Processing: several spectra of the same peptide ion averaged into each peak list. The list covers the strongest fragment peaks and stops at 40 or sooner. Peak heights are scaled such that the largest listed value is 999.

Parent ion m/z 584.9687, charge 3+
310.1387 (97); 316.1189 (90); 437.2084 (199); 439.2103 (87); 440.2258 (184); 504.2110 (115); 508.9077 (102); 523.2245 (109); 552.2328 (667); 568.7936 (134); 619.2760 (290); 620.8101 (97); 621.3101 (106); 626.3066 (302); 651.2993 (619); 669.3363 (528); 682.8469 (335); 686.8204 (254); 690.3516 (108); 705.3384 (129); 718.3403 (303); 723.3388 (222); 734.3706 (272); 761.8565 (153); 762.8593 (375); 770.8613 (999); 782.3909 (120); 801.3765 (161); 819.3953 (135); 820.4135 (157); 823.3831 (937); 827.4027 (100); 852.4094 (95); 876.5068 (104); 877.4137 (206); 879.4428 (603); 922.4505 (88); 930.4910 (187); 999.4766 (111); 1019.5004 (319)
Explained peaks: y3 +FDR 437.2084, y4 +D 552.2328, y5 +V 651.2993, y7 +TA 823.3831, y8 +V 922.4505, y9 +P 1019.5004, y12++ +HSE 686.8204, y14++ +PA 770.8613, y15++ +L 827.4027, b7 734.3706, b9 +PV 930.4910, y14-H2O++ 761.8565, int(PAHSEP) 619.2760
Top hit: VLPAHSEPVTAVDFDR, 99%
Mods: none
Elemental formula: C78H121N21O25
Calculated mass: 1751.8842 Da
Matched intensity: 50%
Bonds covered: 9 of 15
Residues whose order the peaks leave open: P3-A4, H5-E7, T10-A11, F14-R16

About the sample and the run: Sample: Zea mays. MS/MS fragmentation: CID.